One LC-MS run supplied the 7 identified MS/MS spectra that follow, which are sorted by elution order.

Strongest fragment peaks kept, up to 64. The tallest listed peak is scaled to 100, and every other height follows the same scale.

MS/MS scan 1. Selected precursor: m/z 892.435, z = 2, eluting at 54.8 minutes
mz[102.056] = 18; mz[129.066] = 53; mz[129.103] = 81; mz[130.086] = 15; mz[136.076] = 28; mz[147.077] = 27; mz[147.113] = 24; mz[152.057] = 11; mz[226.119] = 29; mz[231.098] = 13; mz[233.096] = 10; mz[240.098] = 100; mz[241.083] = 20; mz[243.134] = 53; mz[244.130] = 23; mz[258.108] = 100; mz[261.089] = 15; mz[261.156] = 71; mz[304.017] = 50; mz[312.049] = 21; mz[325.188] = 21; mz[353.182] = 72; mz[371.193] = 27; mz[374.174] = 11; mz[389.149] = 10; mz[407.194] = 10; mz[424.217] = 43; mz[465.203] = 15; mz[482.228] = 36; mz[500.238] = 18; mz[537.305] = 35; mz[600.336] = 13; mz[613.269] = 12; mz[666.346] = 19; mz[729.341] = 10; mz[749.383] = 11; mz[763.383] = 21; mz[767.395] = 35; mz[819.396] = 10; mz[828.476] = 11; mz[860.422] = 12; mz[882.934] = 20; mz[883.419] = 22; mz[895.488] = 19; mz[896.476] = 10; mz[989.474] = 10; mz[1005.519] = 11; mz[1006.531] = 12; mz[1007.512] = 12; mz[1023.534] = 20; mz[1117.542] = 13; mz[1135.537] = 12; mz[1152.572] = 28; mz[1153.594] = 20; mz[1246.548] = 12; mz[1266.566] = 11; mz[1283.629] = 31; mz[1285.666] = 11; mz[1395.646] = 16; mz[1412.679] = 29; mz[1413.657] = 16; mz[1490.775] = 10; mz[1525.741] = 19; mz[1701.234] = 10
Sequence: EQLEMEQKTELYNK via the M+1 peak [confident, 99%]
Intensity explained: 74%; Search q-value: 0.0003; Neutral mass: 1782.855 Da (M+1 peak); Order not shown by the fragments: E1-Q2
Ions assigned:
mz[102.056] = 18 <a1>; mz[129.066] = 53 <unassigned>; mz[129.103] = 81 <y1-H2O>; mz[130.086] = 15 <y1-NH3>; mz[136.076] = 28 <Y immonium>; mz[147.077] = 27 <unassigned>; mz[147.113] = 24 <y1>; mz[152.057] = 11 <unassigned>; mz[226.119] = 29 <unassigned>; mz[231.098] = 13 <int(TE)>; mz[233.096] = 10 <int(EM-CO)>; mz[240.098] = 100 <b2-H2O>; mz[241.083] = 20 <b2-NH3>; mz[243.134] = 53 <int(LE)>; mz[244.130] = 23 <y2-NH3>; mz[258.108] = 100 <b2>; mz[261.089] = 15 <int(EM)>; mz[261.156] = 71 <y2>; mz[304.017] = 50 <unassigned>; mz[312.049] = 21 <unassigned>; mz[325.188] = 21 <unassigned>; mz[353.182] = 72 <b3-H2O>; mz[371.193] = 27 <b3>; mz[374.174] = 11 <int(LEM)>; mz[389.149] = 10 <int(MEQ)>; mz[407.194] = 10 <y3-NH3>; mz[424.217] = 43 <y3>; mz[465.203] = 15 <unassigned>; mz[482.228] = 36 <b4-H2O>; mz[500.238] = 18 <b4>; mz[537.305] = 35 <y4>; mz[600.336] = 13 <unassigned>; mz[613.269] = 12 <b5-H2O>; mz[666.346] = 19 <y5>; mz[729.341] = 10 <unassigned>; mz[749.383] = 11 <y6-H2O>; mz[763.383] = 21 <y12²⁺>; mz[767.395] = 35 <y6>; mz[819.396] = 10 <unassigned>; mz[828.476] = 11 <unassigned>; mz[860.422] = 12 <unassigned>; mz[882.934] = 20 <precursor-H2O²⁺>; mz[883.419] = 22 <precursor-NH3²⁺>; mz[895.488] = 19 <y7>; mz[896.476] = 10 <unassigned>; mz[989.474] = 10 <unassigned>; mz[1005.519] = 11 <y8-H2O>; mz[1006.531] = 12 <y8-NH3>; mz[1007.512] = 12 <unassigned>; mz[1023.534] = 20 <y8>; mz[1117.542] = 13 <unassigned>; mz[1135.537] = 12 <unassigned>; mz[1152.572] = 28 <y9>; mz[1153.594] = 20 <unassigned>; mz[1246.548] = 12 <b10>; mz[1266.566] = 11 <unassigned>; mz[1283.629] = 31 <y10>; mz[1285.666] = 11 <unassigned>; mz[1395.646] = 16 <y11-NH3>; mz[1412.679] = 29 <y11>; mz[1413.657] = 16 <unassigned>; mz[1490.775] = 10 <unassigned>; mz[1525.741] = 19 <y12>; mz[1701.234] = 10 <unassigned>

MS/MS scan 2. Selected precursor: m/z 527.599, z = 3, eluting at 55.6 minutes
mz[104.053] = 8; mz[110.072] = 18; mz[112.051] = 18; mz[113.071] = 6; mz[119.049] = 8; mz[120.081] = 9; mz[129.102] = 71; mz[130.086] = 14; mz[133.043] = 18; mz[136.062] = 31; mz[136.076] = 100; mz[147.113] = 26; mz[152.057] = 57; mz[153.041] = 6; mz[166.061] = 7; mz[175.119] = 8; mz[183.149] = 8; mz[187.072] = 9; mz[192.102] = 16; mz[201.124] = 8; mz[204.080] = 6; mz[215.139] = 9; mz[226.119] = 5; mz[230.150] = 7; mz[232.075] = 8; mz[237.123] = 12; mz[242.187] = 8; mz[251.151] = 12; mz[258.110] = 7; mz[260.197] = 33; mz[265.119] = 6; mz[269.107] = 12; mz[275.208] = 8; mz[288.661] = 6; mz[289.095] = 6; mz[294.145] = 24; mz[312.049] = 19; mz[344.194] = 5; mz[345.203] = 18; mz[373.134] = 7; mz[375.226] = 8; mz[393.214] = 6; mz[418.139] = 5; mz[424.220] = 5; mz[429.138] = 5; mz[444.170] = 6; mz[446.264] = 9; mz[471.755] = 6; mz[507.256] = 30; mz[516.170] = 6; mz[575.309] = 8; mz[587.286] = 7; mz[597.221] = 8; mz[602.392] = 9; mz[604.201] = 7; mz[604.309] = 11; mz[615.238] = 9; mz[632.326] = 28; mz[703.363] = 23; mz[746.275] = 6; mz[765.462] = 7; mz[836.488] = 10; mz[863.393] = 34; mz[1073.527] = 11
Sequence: YTKNPLC(cam)AGEADLK via the M+1 peak [confident, 99%]
Intensity explained: 59%; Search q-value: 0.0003; Neutral mass: 1579.775 Da (M+1 peak); Order not shown by the fragments: Y1-T2
Ions assigned:
mz[104.053] = 8 <unassigned>; mz[110.072] = 18 <unassigned>; mz[112.051] = 18 <unassigned>; mz[113.071] = 6 <unassigned>; mz[119.049] = 8 <unassigned>; mz[120.081] = 9 <unassigned>; mz[129.102] = 71 <y1-H2O>; mz[130.086] = 14 <y1-NH3>; mz[133.043] = 18 <C(cam) immonium>; mz[136.062] = 31 <unassigned>; mz[136.076] = 100 <Y immonium>; mz[147.113] = 26 <y1>; mz[152.057] = 57 <unassigned>; mz[153.041] = 6 <unassigned>; mz[166.061] = 7 <unassigned>; mz[175.119] = 8 <unassigned>; mz[183.149] = 8 <unassigned>; mz[187.072] = 9 <int(GE)>; mz[192.102] = 16 <unassigned>; mz[201.124] = 8 <unassigned>; mz[204.080] = 6 <int(C(cam)A-CO)>; mz[215.139] = 9 <unassigned>; mz[226.119] = 5 <unassigned>; mz[230.150] = 7 <int(TK)>; mz[232.075] = 8 <int(C(cam)A)>; mz[237.123] = 12 <a2>; mz[242.187] = 8 <y2-H2O>; mz[251.151] = 12 <unassigned>; mz[258.110] = 7 <int(AGE)>; mz[260.197] = 33 <y2>; mz[265.119] = 6 <b2>; mz[269.107] = 12 <unassigned>; mz[275.208] = 8 <unassigned>; mz[288.661] = 6 <unassigned>; mz[289.095] = 6 <int(C(cam)AG)>; mz[294.145] = 24 <b5-NH3²⁺>; mz[312.049] = 19 <unassigned>; mz[344.194] = 5 <int(TKN)>; mz[345.203] = 18 <unassigned>; mz[373.134] = 7 <int(GEAD)>; mz[375.226] = 8 <y3>; mz[393.214] = 6 <b3>; mz[418.139] = 5 <int(C(cam)AGE)>; mz[424.220] = 5 <unassigned>; mz[429.138] = 5 <unassigned>; mz[444.170] = 6 <unassigned>; mz[446.264] = 9 <y4>; mz[471.755] = 6 <unassigned>; mz[507.256] = 30 <b4>; mz[516.170] = 6 <unassigned>; mz[575.309] = 8 <y5>; mz[587.286] = 7 <b5-NH3>; mz[597.221] = 8 <unassigned>; mz[602.392] = 9 <unassigned>; mz[604.201] = 7 <unassigned>; mz[604.309] = 11 <b5>; mz[615.238] = 9 <unassigned>; mz[632.326] = 28 <y6>; mz[703.363] = 23 <y7>; mz[746.275] = 6 <unassigned>; mz[765.462] = 7 <unassigned>; mz[836.488] = 10 <unassigned>; mz[863.393] = 34 <y8>; mz[1073.527] = 11 <y10>

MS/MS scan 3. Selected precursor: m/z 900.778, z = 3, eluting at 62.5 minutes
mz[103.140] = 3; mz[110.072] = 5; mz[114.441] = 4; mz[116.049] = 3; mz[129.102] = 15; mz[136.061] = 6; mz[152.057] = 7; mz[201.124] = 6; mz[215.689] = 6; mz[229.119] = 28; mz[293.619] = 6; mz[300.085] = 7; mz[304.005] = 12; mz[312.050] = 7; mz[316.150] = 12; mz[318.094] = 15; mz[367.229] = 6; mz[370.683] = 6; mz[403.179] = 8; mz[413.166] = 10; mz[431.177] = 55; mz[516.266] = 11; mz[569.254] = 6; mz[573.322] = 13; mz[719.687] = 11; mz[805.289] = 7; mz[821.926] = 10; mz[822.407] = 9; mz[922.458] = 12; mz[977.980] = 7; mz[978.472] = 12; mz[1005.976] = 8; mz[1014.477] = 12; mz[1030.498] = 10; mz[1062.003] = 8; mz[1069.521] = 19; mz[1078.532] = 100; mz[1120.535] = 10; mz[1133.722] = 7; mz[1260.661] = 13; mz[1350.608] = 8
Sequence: IDSDIPSQNSPIGDDREKLEQNTK via the M+1 peak [fairly confident, 90%]
Intensity explained: 62%; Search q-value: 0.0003; Neutral mass: 2699.312 Da (M+1 peak); Order not shown by the fragments: I1-D2, P6-Q8, N9-S10, P11-D14, R16-K24
Ions assigned:
mz[103.140] = 3 <unassigned>; mz[110.072] = 5 <unassigned>; mz[114.441] = 4 <unassigned>; mz[116.049] = 3 <unassigned>; mz[129.102] = 15 <y1-H2O>; mz[136.061] = 6 <unassigned>; mz[152.057] = 7 <unassigned>; mz[201.124] = 6 <a2>; mz[215.689] = 6 <unassigned>; mz[229.119] = 28 <b2>; mz[293.619] = 6 <unassigned>; mz[300.085] = 7 <int(DSD-H2O)>; mz[304.005] = 12 <unassigned>; mz[312.050] = 7 <unassigned>; mz[316.150] = 12 <b3>; mz[318.094] = 15 <int(DSD)>; mz[367.229] = 6 <unassigned>; mz[370.683] = 6 <unassigned>; mz[403.179] = 8 <unassigned>; mz[413.166] = 10 <b4-H2O>; mz[431.177] = 55 <b4>; mz[516.266] = 11 <unassigned>; mz[569.254] = 6 <unassigned>; mz[573.322] = 13 <y9²⁺>; mz[719.687] = 11 <unassigned>; mz[805.289] = 7 <unassigned>; mz[821.926] = 10 <y14²⁺>; mz[822.407] = 9 <unassigned>; mz[922.458] = 12 <y16²⁺>; mz[977.980] = 7 <y17-NH3²⁺>; mz[978.472] = 12 <unassigned>; mz[1005.976] = 8 <unassigned>; mz[1014.477] = 12 <unassigned>; mz[1030.498] = 10 <unassigned>; mz[1062.003] = 8 <unassigned>; mz[1069.521] = 19 <y19-H2O²⁺>; mz[1078.532] = 100 <y19²⁺>; mz[1120.535] = 10 <unassigned>; mz[1133.722] = 7 <unassigned>; mz[1260.661] = 13 <y10>; mz[1350.608] = 8 <unassigned>

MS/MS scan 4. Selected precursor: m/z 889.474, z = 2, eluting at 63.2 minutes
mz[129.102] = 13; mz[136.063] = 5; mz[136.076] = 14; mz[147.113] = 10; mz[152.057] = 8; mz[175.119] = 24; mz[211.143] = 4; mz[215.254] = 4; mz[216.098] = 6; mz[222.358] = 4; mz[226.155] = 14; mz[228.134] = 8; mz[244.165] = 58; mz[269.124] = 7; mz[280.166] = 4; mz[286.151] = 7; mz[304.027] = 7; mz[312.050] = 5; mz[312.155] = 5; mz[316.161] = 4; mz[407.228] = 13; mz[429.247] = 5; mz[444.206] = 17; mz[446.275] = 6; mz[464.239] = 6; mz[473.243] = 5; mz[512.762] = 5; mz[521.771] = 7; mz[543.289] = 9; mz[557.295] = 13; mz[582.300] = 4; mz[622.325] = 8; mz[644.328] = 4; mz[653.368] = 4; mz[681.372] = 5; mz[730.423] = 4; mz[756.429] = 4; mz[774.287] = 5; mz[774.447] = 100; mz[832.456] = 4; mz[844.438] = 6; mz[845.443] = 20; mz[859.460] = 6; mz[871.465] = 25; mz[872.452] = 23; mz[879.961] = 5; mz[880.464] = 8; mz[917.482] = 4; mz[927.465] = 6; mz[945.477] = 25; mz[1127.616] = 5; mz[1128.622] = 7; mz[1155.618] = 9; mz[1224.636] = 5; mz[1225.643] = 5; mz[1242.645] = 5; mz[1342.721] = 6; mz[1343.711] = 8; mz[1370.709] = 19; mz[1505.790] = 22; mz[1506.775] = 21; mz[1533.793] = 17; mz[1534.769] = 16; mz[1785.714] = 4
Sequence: ERPQAVYTPISQYPK via the M+1 peak [fairly confident, 90%]
Intensity explained: 46%; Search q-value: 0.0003; Neutral mass: 1776.933 Da (M+1 peak); Order not shown by the fragments: E1-R2, P3-A5
Ions assigned:
mz[129.102] = 13 <y1-H2O>; mz[136.063] = 5 <unassigned>; mz[136.076] = 14 <Y immonium>; mz[147.113] = 10 <y1>; mz[152.057] = 8 <unassigned>; mz[175.119] = 24 <unassigned>; mz[211.143] = 4 <unassigned>; mz[215.254] = 4 <unassigned>; mz[216.098] = 6 <unassigned>; mz[222.358] = 4 <unassigned>; mz[226.155] = 14 <y2-H2O>; mz[228.134] = 8 <unassigned>; mz[244.165] = 58 <y2>; mz[269.124] = 7 <b2-NH3>; mz[280.166] = 4 <unassigned>; mz[286.151] = 7 <b2>; mz[304.027] = 7 <unassigned>; mz[312.050] = 5 <unassigned>; mz[312.155] = 5 <unassigned>; mz[316.161] = 4 <unassigned>; mz[407.228] = 13 <y3>; mz[429.247] = 5 <unassigned>; mz[444.206] = 17 <unassigned>; mz[446.275] = 6 <unassigned>; mz[464.239] = 6 <b8-H2O²⁺>; mz[473.243] = 5 <b8²⁺>; mz[512.762] = 5 <b9-H2O²⁺>; mz[521.771] = 7 <b9²⁺>; mz[543.289] = 9 <unassigned>; mz[557.295] = 13 <unassigned>; mz[582.300] = 4 <b5>; mz[622.325] = 8 <y5>; mz[644.328] = 4 <unassigned>; mz[653.368] = 4 <unassigned>; mz[681.372] = 5 <b6>; mz[730.423] = 4 <unassigned>; mz[756.429] = 4 <unassigned>; mz[774.287] = 5 <unassigned>; mz[774.447] = 100 <unassigned>; mz[832.456] = 4 <y7>; mz[844.438] = 6 <b7>; mz[845.443] = 20 <b7 iso1>; mz[859.460] = 6 <unassigned>; mz[871.465] = 25 <unassigned>; mz[872.452] = 23 <unassigned>; mz[879.961] = 5 <precursor-H2O²⁺>; mz[880.464] = 8 <precursor-NH3²⁺>; mz[917.482] = 4 <a8>; mz[927.465] = 6 <b8-H2O>; mz[945.477] = 25 <b8>; mz[1127.616] = 5 <a10>; mz[1128.622] = 7 <a10 iso1>; mz[1155.618] = 9 <b10>; mz[1224.636] = 5 <b11-H2O>; mz[1225.643] = 5 <b11-H2O iso1>; mz[1242.645] = 5 <b11>; mz[1342.721] = 6 <a12>; mz[1343.711] = 8 <unassigned>; mz[1370.709] = 19 <b12>; mz[1505.790] = 22 <unassigned>; mz[1506.775] = 21 <unassigned>; mz[1533.793] = 17 <b13>; mz[1534.769] = 16 <unassigned>; mz[1785.714] = 4 <unassigned>

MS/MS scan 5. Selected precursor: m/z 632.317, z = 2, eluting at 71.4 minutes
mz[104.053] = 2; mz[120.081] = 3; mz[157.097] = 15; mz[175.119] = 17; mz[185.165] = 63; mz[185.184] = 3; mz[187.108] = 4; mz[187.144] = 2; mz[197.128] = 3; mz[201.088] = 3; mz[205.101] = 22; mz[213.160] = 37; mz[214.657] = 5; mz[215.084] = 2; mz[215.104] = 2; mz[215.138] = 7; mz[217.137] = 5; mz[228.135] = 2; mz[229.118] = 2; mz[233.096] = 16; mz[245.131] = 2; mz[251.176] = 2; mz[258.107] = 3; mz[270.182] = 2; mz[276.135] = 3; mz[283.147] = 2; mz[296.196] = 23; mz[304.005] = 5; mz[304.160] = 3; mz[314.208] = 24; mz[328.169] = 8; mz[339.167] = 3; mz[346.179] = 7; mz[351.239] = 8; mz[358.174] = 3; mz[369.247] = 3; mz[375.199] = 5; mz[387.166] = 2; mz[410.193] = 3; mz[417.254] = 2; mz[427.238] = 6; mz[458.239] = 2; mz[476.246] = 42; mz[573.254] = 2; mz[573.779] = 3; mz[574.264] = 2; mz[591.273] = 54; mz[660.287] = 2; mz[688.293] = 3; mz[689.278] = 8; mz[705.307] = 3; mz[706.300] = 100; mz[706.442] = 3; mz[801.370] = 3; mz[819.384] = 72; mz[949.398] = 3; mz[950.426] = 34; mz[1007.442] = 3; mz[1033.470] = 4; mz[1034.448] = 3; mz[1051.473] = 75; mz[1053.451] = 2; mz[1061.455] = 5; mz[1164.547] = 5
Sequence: VLTMLN(deam)DTAER [confident, 99%]
Intensity explained: 88%; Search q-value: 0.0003; Neutral mass: 1262.619 Da; Order not shown by the fragments: none
Ions assigned:
mz[104.053] = 2 <M immonium>; mz[120.081] = 3 <unassigned>; mz[157.097] = 15 <unassigned>; mz[175.119] = 17 <y1>; mz[185.165] = 63 <a2>; mz[185.184] = 3 <unassigned>; mz[187.108] = 4 <unassigned>; mz[187.144] = 2 <int(LT-CO)>; mz[197.128] = 3 <int(LT-H2O)>; mz[201.088] = 3 <int(AE)>; mz[205.101] = 22 <int(TM-CO)>; mz[213.160] = 37 <b2>; mz[214.657] = 5 <unassigned>; mz[215.084] = 2 <int(TM-H2O)>; mz[215.104] = 2 <unassigned>; mz[215.138] = 7 <int(LT)>; mz[217.137] = 5 <int(ML-CO)>; mz[228.135] = 2 <unassigned>; mz[229.118] = 2 <int(LN(deam))>; mz[233.096] = 16 <int(TM)>; mz[245.131] = 2 <int(ML)>; mz[251.176] = 2 <unassigned>; mz[258.107] = 3 <unassigned>; mz[270.182] = 2 <unassigned>; mz[276.135] = 3 <unassigned>; mz[283.147] = 2 <unassigned>; mz[296.196] = 23 <b3-H2O>; mz[304.005] = 5 <unassigned>; mz[304.160] = 3 <y2>; mz[314.208] = 24 <b3>; mz[328.169] = 8 <int(LTM-H2O)>; mz[339.167] = 3 <unassigned>; mz[346.179] = 7 <int(LTM)>; mz[351.239] = 8 <unassigned>; mz[358.174] = 3 <y3-NH3>; mz[369.247] = 3 <unassigned>; mz[375.199] = 5 <y3>; mz[387.166] = 2 <unassigned>; mz[410.193] = 3 <y7²⁺>; mz[417.254] = 2 <unassigned>; mz[427.238] = 6 <b4-H2O>; mz[458.239] = 2 <y4-H2O>; mz[476.246] = 42 <y4>; mz[573.254] = 2 <unassigned>; mz[573.779] = 3 <y10-H2O²⁺>; mz[574.264] = 2 <y10-NH3²⁺>; mz[591.273] = 54 <y5>; mz[660.287] = 2 <unassigned>; mz[688.293] = 3 <y6-H2O>; mz[689.278] = 8 <y6-NH3>; mz[705.307] = 3 <unassigned>; mz[706.300] = 100 <y6>; mz[706.442] = 3 <unassigned>; mz[801.370] = 3 <y7-H2O>; mz[819.384] = 72 <y7>; mz[949.398] = 3 <unassigned>; mz[950.426] = 34 <y8>; mz[1007.442] = 3 <unassigned>; mz[1033.470] = 4 <y9-H2O>; mz[1034.448] = 3 <y9-NH3>; mz[1051.473] = 75 <y9>; mz[1053.451] = 2 <unassigned>; mz[1061.455] = 5 <unassigned>; mz[1164.547] = 5 <y10>

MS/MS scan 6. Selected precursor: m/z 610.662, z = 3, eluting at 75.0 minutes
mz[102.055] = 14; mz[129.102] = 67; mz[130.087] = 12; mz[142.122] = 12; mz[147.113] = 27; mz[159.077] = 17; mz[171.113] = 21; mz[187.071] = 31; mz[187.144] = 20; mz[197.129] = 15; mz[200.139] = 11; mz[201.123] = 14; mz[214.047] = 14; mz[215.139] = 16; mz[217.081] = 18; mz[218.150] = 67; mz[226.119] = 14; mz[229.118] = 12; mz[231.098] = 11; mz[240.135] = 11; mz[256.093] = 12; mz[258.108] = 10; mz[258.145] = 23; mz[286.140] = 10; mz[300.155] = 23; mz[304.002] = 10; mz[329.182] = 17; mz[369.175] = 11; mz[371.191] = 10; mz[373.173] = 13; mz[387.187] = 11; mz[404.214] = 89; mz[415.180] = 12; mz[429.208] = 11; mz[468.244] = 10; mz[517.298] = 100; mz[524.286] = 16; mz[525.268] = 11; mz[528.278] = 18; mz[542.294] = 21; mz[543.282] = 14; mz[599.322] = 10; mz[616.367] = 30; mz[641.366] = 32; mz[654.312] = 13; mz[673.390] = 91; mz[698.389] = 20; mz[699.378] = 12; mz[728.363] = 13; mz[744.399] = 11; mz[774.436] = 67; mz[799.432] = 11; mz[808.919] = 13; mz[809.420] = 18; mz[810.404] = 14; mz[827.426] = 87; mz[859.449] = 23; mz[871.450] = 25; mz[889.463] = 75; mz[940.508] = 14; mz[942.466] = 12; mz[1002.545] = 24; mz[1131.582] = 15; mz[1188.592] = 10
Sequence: LGNKEVGELDTGVLGEAK via the M+1 peak [confident, 99%]
Intensity explained: 81%; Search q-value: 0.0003; Neutral mass: 1828.964 Da (M+1 peak); Order not shown by the fragments: L1-G2, N3-E5, G15-E16
Ions assigned:
mz[102.055] = 14 <E immonium>; mz[129.102] = 67 <y1-H2O>; mz[130.087] = 12 <y1-NH3>; mz[142.122] = 12 <unassigned>; mz[147.113] = 27 <y1>; mz[159.077] = 17 <int(TG)>; mz[171.113] = 21 <b2>; mz[187.071] = 31 <int(GE)>; mz[187.144] = 20 <unassigned>; mz[197.129] = 15 <unassigned>; mz[200.139] = 11 <y2-H2O>; mz[201.123] = 14 <y2-NH3>; mz[214.047] = 14 <unassigned>; mz[215.139] = 16 <unassigned>; mz[217.081] = 18 <int(DT)>; mz[218.150] = 67 <y2>; mz[226.119] = 14 <unassigned>; mz[229.118] = 12 <int(EV)>; mz[231.098] = 11 <unassigned>; mz[240.135] = 11 <int(KE-H2O)>; mz[256.093] = 12 <unassigned>; mz[258.108] = 10 <int(GEA)>; mz[258.145] = 23 <int(KE)>; mz[286.140] = 10 <int(EVG)>; mz[300.155] = 23 <int(GEL)>; mz[304.002] = 10 <unassigned>; mz[329.182] = 17 <y3-H2O>; mz[369.175] = 11 <unassigned>; mz[371.191] = 10 <int(LGEA)>; mz[373.173] = 13 <int(DTGV)>; mz[387.187] = 11 <y4-NH3>; mz[404.214] = 89 <y4>; mz[415.180] = 12 <int(EVGE)>; mz[429.208] = 11 <int(GNKE)>; mz[468.244] = 10 <unassigned>; mz[517.298] = 100 <y5>; mz[524.286] = 16 <b5-H2O>; mz[525.268] = 11 <b5-NH3>; mz[528.278] = 18 <unassigned>; mz[542.294] = 21 <b5>; mz[543.282] = 14 <unassigned>; mz[599.322] = 10 <unassigned>; mz[616.367] = 30 <y6>; mz[641.366] = 32 <b6>; mz[654.312] = 13 <unassigned>; mz[673.390] = 91 <y7>; mz[698.389] = 20 <b7>; mz[699.378] = 12 <unassigned>; mz[728.363] = 13 <unassigned>; mz[744.399] = 11 <unassigned>; mz[774.436] = 67 <y8>; mz[799.432] = 11 <a8>; mz[808.919] = 13 <unassigned>; mz[809.420] = 18 <b8-H2O>; mz[810.404] = 14 <b8-NH3>; mz[827.426] = 87 <b8>; mz[859.449] = 23 <unassigned>; mz[871.450] = 25 <y9-H2O>; mz[889.463] = 75 <y9>; mz[940.508] = 14 <b9>; mz[942.466] = 12 <unassigned>; mz[1002.545] = 24 <y10>; mz[1131.582] = 15 <y11>; mz[1188.592] = 10 <unassigned>

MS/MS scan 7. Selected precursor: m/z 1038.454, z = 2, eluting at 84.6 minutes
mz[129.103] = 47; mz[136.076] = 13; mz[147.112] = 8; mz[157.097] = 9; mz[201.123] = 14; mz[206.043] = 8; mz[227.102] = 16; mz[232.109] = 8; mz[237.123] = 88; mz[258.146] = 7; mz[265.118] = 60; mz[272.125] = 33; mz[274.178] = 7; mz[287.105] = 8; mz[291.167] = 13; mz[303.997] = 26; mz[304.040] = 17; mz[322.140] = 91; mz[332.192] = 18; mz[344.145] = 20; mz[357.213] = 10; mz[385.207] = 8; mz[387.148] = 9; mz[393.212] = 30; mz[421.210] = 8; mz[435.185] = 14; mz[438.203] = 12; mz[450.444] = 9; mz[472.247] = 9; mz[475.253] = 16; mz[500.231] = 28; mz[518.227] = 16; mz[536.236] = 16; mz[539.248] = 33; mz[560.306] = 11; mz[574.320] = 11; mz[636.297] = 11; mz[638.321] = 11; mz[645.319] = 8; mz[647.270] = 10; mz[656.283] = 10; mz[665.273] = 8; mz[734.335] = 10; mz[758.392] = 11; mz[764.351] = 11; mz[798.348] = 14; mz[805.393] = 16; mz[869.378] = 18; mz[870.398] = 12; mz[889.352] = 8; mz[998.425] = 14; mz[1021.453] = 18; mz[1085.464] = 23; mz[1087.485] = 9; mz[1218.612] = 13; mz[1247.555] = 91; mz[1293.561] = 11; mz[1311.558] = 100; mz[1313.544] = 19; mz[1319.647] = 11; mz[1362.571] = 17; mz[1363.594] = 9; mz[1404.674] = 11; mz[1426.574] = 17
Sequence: TYGVDLDPESEAC(cam)VTM(ox)GSK via the M+1 peak [confident, 99%]
Intensity explained: 73%; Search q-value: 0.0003; Neutral mass: 2074.893 Da (M+1 peak); Order not shown by the fragments: T1-Y2, P8-E9, G17-S18
Ions assigned:
mz[129.103] = 47 <y1-H2O>; mz[136.076] = 13 <Y immonium>; mz[147.112] = 8 <y1>; mz[157.097] = 9 <int(GV)>; mz[201.123] = 14 <int(VT)>; mz[206.043] = 8 <unassigned>; mz[227.102] = 16 <int(PE)>; mz[232.109] = 8 <unassigned>; mz[237.123] = 88 <a2>; mz[258.146] = 7 <unassigned>; mz[265.118] = 60 <b2>; mz[272.125] = 33 <int(GVD)>; mz[274.178] = 7 <unassigned>; mz[287.105] = 8 <unassigned>; mz[291.167] = 13 <y3>; mz[303.997] = 26 <unassigned>; mz[304.040] = 17 <unassigned>; mz[322.140] = 91 <b3>; mz[332.192] = 18 <unassigned>; mz[344.145] = 20 <int(DLD)>; mz[357.213] = 10 <unassigned>; mz[385.207] = 8 <int(GVDL)>; mz[387.148] = 9 <unassigned>; mz[393.212] = 30 <a4>; mz[421.210] = 8 <b4>; mz[435.185] = 14 <int(YGVD)>; mz[438.203] = 12 <y4>; mz[450.444] = 9 <unassigned>; mz[472.247] = 9 <unassigned>; mz[475.253] = 16 <y5-CH4SO>; mz[500.231] = 28 <unassigned>; mz[518.227] = 16 <b5-H2O>; mz[536.236] = 16 <b5>; mz[539.248] = 33 <y5>; mz[560.306] = 11 <unassigned>; mz[574.320] = 11 <y6-CH4SO>; mz[636.297] = 11 <unassigned>; mz[638.321] = 11 <y6>; mz[645.319] = 8 <unassigned>; mz[647.270] = 10 <y12-H2O²⁺>; mz[656.283] = 10 <y12²⁺>; mz[665.273] = 8 <unassigned>; mz[734.335] = 10 <unassigned>; mz[758.392] = 11 <unassigned>; mz[764.351] = 11 <b7>; mz[798.348] = 14 <y7>; mz[805.393] = 16 <y8-CH4SO>; mz[869.378] = 18 <y8>; mz[870.398] = 12 <unassigned>; mz[889.352] = 8 <unassigned>; mz[998.425] = 14 <y9>; mz[1021.453] = 18 <unassigned>; mz[1085.464] = 23 <y10>; mz[1087.485] = 9 <unassigned>; mz[1218.612] = 13 <unassigned>; mz[1247.555] = 91 <y12-CH4SO>; mz[1293.561] = 11 <y12-H2O>; mz[1311.558] = 100 <y12>; mz[1313.544] = 19 <unassigned>; mz[1319.647] = 11 <unassigned>; mz[1362.571] = 17 <unassigned>; mz[1363.594] = 9 <unassigned>; mz[1404.674] = 11 <unassigned>; mz[1426.574] = 17 <y13>

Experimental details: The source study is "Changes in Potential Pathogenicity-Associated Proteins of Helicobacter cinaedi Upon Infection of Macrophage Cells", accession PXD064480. Sampled organism(s): Helicobacter cinaedi CCUG 18818 = ATCC BAA-847. Digest: trypsin. Source instrument: Q Exactive HF.